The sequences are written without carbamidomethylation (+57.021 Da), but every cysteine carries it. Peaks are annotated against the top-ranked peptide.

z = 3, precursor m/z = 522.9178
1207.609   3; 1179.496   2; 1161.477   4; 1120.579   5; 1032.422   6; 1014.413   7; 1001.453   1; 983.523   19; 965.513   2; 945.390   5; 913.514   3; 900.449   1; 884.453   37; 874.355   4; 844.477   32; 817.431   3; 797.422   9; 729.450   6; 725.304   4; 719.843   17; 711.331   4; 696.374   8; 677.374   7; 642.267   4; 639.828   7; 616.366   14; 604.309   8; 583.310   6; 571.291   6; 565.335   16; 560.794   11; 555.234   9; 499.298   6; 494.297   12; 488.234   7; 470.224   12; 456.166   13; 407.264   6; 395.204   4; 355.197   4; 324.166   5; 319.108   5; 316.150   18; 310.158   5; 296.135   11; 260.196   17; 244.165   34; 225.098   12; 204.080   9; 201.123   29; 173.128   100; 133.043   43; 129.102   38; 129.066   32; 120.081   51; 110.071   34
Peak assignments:
m/z 110.071: Imm-H
m/z 120.081: Imm-F
m/z 129.066: b_2
m/z 129.102: y_1-H2O
m/z 133.043: Imm-C(cam)
m/z 260.196: y_2
m/z 296.135: int(ASH)
m/z 319.108: int(CAS)
m/z 324.166: int(SHV)
m/z 395.204: int(ASHV)
m/z 407.264: y_3
m/z 456.166: int(CASH)
m/z 494.297: y_4
m/z 560.794: y_10++
m/z 565.335: y_5
m/z 604.309: y_11++
m/z 639.828: y_12++
m/z 696.374: y_6
m/z 711.331: y_13-NH3++
m/z 719.843: y_13++
m/z 797.422: y_7
m/z 884.453: y_8
m/z 965.513: y_9-H2O
m/z 983.523: y_9
m/z 1120.579: y_10
m/z 1207.609: y_11
Assignment: GACASHVSTMASFLK [99%]
Mods: only the fixed ones; Error: -0.9 ppm; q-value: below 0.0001; Source protein: Drebrin-like protein (DBNL, Q9UJU6); Position in protein: 95-109; Species: Homo sapiens; Neutral mass: 1565.732 Da; Order not fixed by the main ion series: G1-A2, L14-K15

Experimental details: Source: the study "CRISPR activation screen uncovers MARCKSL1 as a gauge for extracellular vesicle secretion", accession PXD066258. The material is from Homo sapiens. The protease used was trypsin. Fragmentation | HCD.